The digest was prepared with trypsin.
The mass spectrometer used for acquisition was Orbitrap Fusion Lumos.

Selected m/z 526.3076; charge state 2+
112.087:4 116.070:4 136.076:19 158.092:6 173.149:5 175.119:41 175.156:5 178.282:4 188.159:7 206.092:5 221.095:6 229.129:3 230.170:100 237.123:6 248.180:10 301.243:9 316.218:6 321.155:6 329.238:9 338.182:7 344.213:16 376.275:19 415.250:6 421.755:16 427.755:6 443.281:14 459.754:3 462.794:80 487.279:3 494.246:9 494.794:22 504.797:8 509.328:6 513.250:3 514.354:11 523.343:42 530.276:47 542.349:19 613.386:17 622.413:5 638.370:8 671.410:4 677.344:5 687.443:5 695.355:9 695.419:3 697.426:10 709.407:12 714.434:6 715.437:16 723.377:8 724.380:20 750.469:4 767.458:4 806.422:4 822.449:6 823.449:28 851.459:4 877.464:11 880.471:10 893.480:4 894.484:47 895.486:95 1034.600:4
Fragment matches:
175.12	y1 +R
338.18	y2 +Y
723.38	y7
329.24	b1 +(tmt)-V
443.28	b3 +GG
542.35	b4 +V
613.39	b5 +A
714.43	b6 +T
158.09	y1-17
321.16	y2-17
301.24	a1
514.35	a4
112.09	R-17 immonium
136.08	Y immonium
230.17	intact tag
Sequence: (tmt)-VGGVATYR, very strong, 99%
Calculated monoisotopic mass: 1050.6025 Da
Cleavages seen: 6 of 7
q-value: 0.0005
Neutral mass: 1050.601 Da
Stretches of unproven order: none